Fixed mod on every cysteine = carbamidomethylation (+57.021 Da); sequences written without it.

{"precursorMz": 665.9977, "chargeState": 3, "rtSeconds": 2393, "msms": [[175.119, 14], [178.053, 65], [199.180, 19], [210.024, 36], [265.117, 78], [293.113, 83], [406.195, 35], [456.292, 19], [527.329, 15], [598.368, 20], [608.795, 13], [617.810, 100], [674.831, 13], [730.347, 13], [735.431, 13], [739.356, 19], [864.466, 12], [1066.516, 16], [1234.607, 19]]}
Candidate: YELIENPASDEHAAPALR - very strong
Precursor error: +0.8 ppm; Cleavages seen: 12 of 17; Protein: Glutamate dehydrogenase (RAM_35035, A0A9R0UC81); Species: Amycolatopsis mediterranei
Fragment ions: y1 = 175.119, a2 = 265.117, b2 = 293.113, b3 = 406.195, y4 = 456.292, y5 = 527.329, y6 = 598.368, y12-H2O²⁺ = 608.795, y12²⁺ = 617.810, y13²⁺ = 674.831, y14-H2O²⁺ = 730.347, y7 = 735.431, y14²⁺ = 739.356, y8 = 864.466, y10 = 1066.516, y12 = 1234.607

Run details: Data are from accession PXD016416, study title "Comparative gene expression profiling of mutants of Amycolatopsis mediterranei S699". The material is from Amycolatopsis mediterranei S699. The sample: material: cells. Protease: trypsin. Source instrument: Q Exactive.